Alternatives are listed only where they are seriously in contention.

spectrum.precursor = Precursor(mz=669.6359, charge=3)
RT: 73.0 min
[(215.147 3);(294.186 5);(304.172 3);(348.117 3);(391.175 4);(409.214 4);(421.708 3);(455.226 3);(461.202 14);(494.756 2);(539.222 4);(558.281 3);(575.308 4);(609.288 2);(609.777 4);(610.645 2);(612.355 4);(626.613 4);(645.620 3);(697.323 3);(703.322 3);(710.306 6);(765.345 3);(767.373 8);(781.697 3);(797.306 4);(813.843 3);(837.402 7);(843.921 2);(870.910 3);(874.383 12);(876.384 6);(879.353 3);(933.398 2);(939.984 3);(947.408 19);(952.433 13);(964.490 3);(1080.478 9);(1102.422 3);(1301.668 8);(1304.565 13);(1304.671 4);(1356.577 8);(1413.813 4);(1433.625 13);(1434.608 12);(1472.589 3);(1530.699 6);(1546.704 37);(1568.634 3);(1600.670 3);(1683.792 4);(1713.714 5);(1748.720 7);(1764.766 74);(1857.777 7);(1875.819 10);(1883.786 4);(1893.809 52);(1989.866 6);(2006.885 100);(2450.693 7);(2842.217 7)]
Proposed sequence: IEW[+31.9898]LESHQDADIEDFK
Probability: 90%
Modified residues: dioxidation on W3 | Formula: C88H127N21O33 | Monoisotopic mass: 2005.8905 Da | Cleavages seen: 11 of 15 | Protein match: Endoplasmic reticulum chaperone BiP (HSPA5, P11021) | Protein positions: 602-617 | Measured neutral mass: 2005.886 Da | Order not fixed by the main ion series: S6-H7, A10-D11, I12-E13, F15-K16
Interpreted peaks:
[(215.147 3) unknown;(294.186 5) y2;(304.172 3) unknown;(348.117 3) EW[+31.9898] internal;(391.175 4) unknown;(409.214 4) y3;(421.708 3) unknown;(455.226 3) unknown;(461.202 14) b3;(494.756 2) unknown;(539.222 4) unknown;(558.281 3) unknown;(575.308 4) unknown;(609.288 2) unknown;(609.777 4) unknown;(610.645 2) unknown;(612.355 4) unknown;(626.613 4) unknown;(645.620 3) unknown;(697.323 3) unknown;(703.322 3) b5;(710.306 6) unknown;(765.345 3) y13-NH3^2;(767.373 8) unknown;(781.697 3) unknown;(797.306 4) unknown;(813.843 3) unknown;(837.402 7) y7;(843.921 2) unknown;(870.910 3) unknown;(874.383 12) y14-NH3^2;(876.384 6) unknown;(879.353 3) unknown;(933.398 2) unknown;(939.984 3) unknown;(947.408 19) y15^2;(952.433 13) y8;(964.490 3) unknown;(1080.478 9) y9;(1102.422 3) unknown;(1301.668 8) unknown;(1304.565 13) y11;(1304.671 4) unknown;(1356.577 8) b11;(1413.813 4) unknown;(1433.625 13) y12;(1434.608 12) unknown;(1472.589 3) unknown;(1530.699 6) unknown;(1546.704 37) y13;(1568.634 3) unknown;(1600.670 3) unknown;(1683.792 4) unknown;(1713.714 5) b14;(1748.720 7) unknown;(1764.766 74) y14;(1857.777 7) unknown;(1875.819 10) y15-H2O;(1883.786 4) unknown;(1893.809 52) y15;(1989.866 6) unknown;(2006.885 100) precursor;(2450.693 7) unknown;(2842.217 7) unknown]

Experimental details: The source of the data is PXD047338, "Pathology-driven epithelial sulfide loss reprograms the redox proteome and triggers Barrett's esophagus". The biological source of the sample is Homo sapiens. Conditions of this sample: material: esophageal biopsy. Enzyme: trypsin. Spectrometer: timsTOF Pro 2.